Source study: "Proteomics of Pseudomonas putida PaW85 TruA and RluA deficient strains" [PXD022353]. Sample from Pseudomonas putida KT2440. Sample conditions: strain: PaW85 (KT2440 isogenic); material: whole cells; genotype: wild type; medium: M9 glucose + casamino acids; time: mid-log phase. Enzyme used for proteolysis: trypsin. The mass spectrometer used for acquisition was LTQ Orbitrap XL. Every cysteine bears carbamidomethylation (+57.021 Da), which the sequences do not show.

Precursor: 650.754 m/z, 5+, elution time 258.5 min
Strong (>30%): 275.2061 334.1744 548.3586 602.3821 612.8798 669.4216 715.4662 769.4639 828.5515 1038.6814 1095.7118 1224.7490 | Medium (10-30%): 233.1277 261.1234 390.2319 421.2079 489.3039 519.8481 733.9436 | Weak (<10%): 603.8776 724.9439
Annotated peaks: 275.21 [y2], 390.23 [y3], 489.30 [y4], 602.38 [y5], 715.47 [y6], 828.55 [y7], 1038.68 [y9], 519.85 [y9^2], 1095.71 [y10], 548.36 [y10^2], 1224.75 [y11], 612.88 [y11^2], 669.42 [y12^2], 733.94 [y13^2], 769.46 [y14^2], 334.17 [b3], 421.21 [b4], 603.88 [y11-H2O^2], 724.94 [y13-H2O^2], 233.13 [int PY-CO], 261.12 [int PY]
Interpretation: GYLSPYFVNKPDTMVAELEGPLLLLVDKK - 99%
Modified residues: none
Theoretical neutral mass: 3248.7407 Da
Matched intensity: 100%
Bonds covered: 14 of 28
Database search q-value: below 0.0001
Residues whose order the peaks leave open: G1-L3, P5-V15, P21-L22